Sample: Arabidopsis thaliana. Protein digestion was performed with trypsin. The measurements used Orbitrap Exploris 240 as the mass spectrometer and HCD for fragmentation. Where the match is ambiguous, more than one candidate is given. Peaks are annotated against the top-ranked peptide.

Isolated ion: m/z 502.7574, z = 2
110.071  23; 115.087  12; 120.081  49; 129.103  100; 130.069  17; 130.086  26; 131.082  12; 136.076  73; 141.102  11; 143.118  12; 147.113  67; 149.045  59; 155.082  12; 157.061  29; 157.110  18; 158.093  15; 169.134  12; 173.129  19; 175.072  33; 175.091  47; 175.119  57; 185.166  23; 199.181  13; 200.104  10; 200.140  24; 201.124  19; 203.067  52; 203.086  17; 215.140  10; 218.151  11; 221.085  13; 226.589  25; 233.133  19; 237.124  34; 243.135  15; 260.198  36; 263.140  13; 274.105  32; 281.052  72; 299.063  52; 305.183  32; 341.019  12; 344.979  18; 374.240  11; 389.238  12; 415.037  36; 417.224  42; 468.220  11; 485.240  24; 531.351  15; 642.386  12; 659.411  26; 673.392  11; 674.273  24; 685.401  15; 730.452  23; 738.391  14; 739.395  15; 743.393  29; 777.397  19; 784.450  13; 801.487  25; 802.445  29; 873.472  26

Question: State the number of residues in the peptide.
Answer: Length: 9 residues.

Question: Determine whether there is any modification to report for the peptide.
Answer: None to report.

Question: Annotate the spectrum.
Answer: 147.113 -> y1 | 260.198 -> y2 | 374.240 -> y3 | 673.392 -> y6 | 802.445 -> y7 | 873.472 -> y8 | 203.086 -> b2 | 129.103 -> y1-H2O | 130.086 -> y1-NH3 | 175.091 -> a2

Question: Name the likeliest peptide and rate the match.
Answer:
1. MAEADLNIK (confidence 99%)

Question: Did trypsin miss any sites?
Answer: No site was missed.

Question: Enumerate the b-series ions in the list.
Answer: b2.